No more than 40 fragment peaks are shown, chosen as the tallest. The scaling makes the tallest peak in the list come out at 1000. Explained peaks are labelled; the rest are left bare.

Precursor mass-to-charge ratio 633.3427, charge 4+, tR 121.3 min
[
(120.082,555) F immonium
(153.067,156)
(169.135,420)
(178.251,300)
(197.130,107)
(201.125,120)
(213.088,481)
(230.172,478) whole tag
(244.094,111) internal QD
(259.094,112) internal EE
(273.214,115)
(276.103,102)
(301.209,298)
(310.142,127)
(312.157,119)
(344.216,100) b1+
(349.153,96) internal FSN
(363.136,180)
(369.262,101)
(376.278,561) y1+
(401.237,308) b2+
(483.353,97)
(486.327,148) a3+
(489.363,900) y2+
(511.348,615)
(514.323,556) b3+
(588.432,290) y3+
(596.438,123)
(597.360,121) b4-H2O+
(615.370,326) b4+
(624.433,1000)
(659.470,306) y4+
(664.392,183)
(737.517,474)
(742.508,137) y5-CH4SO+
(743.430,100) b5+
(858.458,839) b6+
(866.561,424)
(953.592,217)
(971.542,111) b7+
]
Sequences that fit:
1. (+229.16)-NGLTQDIEEFSNFM(+15.99)AVLK(+229.16) (confident)
Formula: C107[13C]8H182N24[15N]2O35S | Error: +8.9 ppm | Share of listed intensity explained: 52% | Bond coverage: 11 of 17 | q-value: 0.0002 | Measured neutral mass: 2529.342 Da

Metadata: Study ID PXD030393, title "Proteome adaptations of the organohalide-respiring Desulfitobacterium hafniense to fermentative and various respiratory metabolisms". Organism(s): Desulfitobacterium hafniense DCB-2. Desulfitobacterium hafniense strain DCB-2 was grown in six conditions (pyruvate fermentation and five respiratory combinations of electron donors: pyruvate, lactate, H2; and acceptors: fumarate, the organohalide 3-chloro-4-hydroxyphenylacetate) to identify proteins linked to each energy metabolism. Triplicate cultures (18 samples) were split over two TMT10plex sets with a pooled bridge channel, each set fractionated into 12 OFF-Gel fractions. The sample: strain: DCB-2; material: cells; extract: OFF-Gel peptide fraction; fraction: 01. The digest was prepared with trypsin. Mass spectrometer: Orbitrap Fusion Lumos. Fragmentation method: HCD.